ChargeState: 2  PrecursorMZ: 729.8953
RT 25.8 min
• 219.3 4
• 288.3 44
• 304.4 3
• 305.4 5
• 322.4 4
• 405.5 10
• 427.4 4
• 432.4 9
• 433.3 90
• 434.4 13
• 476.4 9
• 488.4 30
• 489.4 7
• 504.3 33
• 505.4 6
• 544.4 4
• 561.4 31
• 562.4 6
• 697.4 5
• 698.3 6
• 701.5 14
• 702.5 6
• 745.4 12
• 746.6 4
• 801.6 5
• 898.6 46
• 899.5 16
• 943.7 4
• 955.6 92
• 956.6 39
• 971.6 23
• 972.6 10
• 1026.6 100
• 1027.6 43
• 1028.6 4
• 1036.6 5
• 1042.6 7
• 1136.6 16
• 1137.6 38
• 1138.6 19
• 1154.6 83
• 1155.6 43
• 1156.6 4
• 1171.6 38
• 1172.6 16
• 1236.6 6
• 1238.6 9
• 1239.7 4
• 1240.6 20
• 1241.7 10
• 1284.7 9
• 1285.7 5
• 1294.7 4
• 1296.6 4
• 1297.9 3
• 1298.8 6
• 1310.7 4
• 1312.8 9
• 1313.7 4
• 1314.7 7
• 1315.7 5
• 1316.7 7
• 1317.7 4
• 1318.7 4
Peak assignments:
y2: 288.3
y4: 488.4
y7: 801.6
y8: 898.6
y9: 955.6
y10: 1026.6
b1: 433.3
b2: 504.3
b3: 561.4
b5: 745.4
b7: 971.6
b8: 1042.6
b9: 1171.6
b10: 1284.7
y6-NH3: 697.4
b3-NH3: 544.4
b9-NH3: 1154.6
a1: 405.5
a2: 476.4
a7: 943.7
b1+i: 434.4
y4+i: 489.4
b2+i: 505.4
b3+i: 562.4
b5+i: 746.6
y8+i: 899.5
y9+i: 956.6
b7+i: 972.6
y10+i: 1027.6
b9-NH3+i: 1155.6
b9+i: 1172.6
b10+i: 1285.7
Call: (itraq8)-QAGPSPEAELR (very high)
PTMs: an iTRAQ 8-plex tag on the N-terminus | Formula: C55[13C]7H103N18[15N]O21 | Monoisotopic mass: 1457.7781 Da | Precursor mass error: -1.4 ppm | Share of listed intensity explained: 78% | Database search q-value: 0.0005 | Measured neutral mass: 1457.776 Da

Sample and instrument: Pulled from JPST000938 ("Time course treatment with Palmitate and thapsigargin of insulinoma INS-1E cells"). The sample originates from Rattus rattus. Recorded for this sample: material: INS-1E insulinoma cells; strain: INS-1E. The proteins underwent trypsin digestion. MS/MS on LTQ Orbitrap Velos, fragmentation by CID. MS2 resolution: low (0.5 m/z tolerance).